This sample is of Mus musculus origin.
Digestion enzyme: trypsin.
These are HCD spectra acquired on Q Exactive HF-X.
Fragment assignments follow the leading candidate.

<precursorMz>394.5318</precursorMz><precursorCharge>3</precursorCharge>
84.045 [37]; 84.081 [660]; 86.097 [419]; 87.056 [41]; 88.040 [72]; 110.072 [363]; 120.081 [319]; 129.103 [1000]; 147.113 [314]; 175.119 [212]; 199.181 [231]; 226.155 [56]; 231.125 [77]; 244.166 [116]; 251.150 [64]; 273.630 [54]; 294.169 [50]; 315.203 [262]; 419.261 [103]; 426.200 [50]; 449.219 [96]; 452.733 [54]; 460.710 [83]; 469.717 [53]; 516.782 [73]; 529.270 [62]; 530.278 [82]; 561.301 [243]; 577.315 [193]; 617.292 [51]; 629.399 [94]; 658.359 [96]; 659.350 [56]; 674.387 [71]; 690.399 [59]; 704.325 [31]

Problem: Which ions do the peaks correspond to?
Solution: 84.081: K-NH3 immonium; 88.040: D immonium; 110.072: H immonium; 120.081: F immonium; 129.103: y1-H2O; 147.113: y1; 226.155: y2-H2O; 231.125: y4-NH3++; 244.166: y2; 273.630: b4++; 294.169: b2; 426.200: b7++; 460.710: b8-H2O++; 469.717: b8++; 704.325: b6

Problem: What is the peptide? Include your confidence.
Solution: HRDHSAFSPK 99%

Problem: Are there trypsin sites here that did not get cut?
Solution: The chain stayed uncut after R2, which makes 1.

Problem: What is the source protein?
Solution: RNA-binding protein 48 (Rbm48, Q8K2X2), residues 241 to 250.